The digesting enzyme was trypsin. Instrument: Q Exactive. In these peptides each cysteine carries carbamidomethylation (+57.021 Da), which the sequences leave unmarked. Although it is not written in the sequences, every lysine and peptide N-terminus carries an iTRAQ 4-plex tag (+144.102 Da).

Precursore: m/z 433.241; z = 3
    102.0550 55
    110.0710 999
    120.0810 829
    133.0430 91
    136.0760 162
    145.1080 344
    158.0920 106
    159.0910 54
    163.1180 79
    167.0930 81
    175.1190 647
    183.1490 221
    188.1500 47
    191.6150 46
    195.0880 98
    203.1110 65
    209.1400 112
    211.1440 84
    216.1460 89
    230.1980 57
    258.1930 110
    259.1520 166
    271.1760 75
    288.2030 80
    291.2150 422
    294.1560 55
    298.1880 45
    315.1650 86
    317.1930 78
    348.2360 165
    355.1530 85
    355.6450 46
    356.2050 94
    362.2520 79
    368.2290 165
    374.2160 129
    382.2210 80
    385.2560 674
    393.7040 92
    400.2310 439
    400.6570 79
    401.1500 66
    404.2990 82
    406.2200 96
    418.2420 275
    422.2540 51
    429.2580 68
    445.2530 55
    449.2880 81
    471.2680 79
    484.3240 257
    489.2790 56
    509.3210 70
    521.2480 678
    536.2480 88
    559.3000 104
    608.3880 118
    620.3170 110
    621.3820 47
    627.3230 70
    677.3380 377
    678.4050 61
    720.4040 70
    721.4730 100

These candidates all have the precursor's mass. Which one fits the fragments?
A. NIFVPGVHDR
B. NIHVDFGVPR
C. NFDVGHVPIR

C: NFDVGHVPIR. Counting the matched b and y ions gives 2 for A, 2 for B and 11 for C.

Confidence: almost certain
Interpreted peaks:
* 110.0710 = imm H
* 120.0810 = imm F
* 145.1080 = intact tag
* 158.0920 = y1-NH3
* 167.0930 = int GH-CO
* 175.1190 = y1
* 183.1490 = int PI-CO
* 195.0880 = int GH
* 211.1440 = int PI
* 259.1520 = b1
* 271.1760 = y2-NH3
* 288.2030 = y2
* 294.1560 = int VGH
* 368.2290 = y3-NH3
* 385.2560 = y3
* 406.2200 = b2
* 484.3240 = y4
* 521.2480 = b3
* 620.3170 = b4
* 621.3820 = y5
* 677.3380 = b5
* 678.4050 = y6